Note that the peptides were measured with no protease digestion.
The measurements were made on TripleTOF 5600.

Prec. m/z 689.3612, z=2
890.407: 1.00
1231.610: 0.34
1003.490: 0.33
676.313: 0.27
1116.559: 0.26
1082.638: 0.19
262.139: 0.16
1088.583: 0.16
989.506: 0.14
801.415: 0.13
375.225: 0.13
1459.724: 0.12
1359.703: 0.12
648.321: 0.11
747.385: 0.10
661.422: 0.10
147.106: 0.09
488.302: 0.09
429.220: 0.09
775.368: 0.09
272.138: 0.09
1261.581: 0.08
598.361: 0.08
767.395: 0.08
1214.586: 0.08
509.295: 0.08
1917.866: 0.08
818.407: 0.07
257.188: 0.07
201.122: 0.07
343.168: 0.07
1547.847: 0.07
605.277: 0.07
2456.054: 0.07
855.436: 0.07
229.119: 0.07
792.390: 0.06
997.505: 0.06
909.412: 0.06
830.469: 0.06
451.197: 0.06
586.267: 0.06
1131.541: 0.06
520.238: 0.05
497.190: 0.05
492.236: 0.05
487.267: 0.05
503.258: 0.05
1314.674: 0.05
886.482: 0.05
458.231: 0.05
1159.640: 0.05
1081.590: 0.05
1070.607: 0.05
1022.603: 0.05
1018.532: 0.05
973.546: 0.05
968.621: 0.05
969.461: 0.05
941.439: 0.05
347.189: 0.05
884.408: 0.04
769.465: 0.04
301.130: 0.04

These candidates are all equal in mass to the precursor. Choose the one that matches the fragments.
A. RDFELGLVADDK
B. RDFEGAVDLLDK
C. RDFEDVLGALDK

Option: B; peptide: RDFEGAVDLLDK. A count of matched b and y ions gives 5 for A, 12 for B and 7 for C.

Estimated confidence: 99%
Ion assignments:
201.122 → int. DL-CO
229.119 → int. DL
262.139 → y2
272.138 → b2
343.168 → int. GAVD
375.225 → y3
488.302 → y4
605.277 → b5
648.321 → a6
676.313 → b6
747.385 → a7
775.368 → b7
830.469 → y8
890.407 → b8
1003.490 → b9
1088.583 → y10-H2O
1116.559 → b10
1214.586 → b11-NH3
1231.610 → b11